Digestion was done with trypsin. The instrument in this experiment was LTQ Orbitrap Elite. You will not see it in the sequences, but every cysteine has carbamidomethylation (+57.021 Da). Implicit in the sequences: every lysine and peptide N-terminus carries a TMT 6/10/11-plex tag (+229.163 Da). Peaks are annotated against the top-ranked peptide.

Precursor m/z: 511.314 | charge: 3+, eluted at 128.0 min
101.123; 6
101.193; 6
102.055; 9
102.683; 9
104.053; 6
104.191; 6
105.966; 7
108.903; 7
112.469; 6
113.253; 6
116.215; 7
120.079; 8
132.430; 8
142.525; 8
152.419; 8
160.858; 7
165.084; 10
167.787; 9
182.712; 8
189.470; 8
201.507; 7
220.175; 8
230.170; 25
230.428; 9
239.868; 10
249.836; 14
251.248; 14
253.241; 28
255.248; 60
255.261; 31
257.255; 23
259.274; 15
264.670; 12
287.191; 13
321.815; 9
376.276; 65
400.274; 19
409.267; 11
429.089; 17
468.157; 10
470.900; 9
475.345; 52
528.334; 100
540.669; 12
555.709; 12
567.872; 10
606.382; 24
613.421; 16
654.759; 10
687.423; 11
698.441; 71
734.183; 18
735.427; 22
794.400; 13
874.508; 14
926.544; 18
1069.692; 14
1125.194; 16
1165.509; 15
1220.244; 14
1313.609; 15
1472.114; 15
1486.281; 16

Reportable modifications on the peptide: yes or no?
No, there is none to report.

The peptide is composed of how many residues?
Length: 10 residues.

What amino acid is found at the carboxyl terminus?
Lysine, i.e. K.

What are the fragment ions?
376.276	y1 +K
475.345	y2 +V
606.382	y3 +M
735.427	y4 +E
287.191	b1 +G
400.274	b2 +L
528.334	b3 +Q
698.441	b5 +IG
926.544	b7 +VE
102.055	imm. E
104.053	imm. M
230.170	cleaved tag

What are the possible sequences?
GLQIGVEMVK
Assignment confidence: 0.99

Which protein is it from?
Alanine--glyoxylate aminotransferase 2, mitochondrial (A0A3Q2D6X2), residues 440 to 449 (shared; other genes: 1).

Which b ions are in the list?
b1, b2, b3, b5 and b7.

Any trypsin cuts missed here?
No, none.

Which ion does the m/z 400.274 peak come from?
That's b2 at m/z 400.274, in other words the first 2 residues (GL), charge 1+.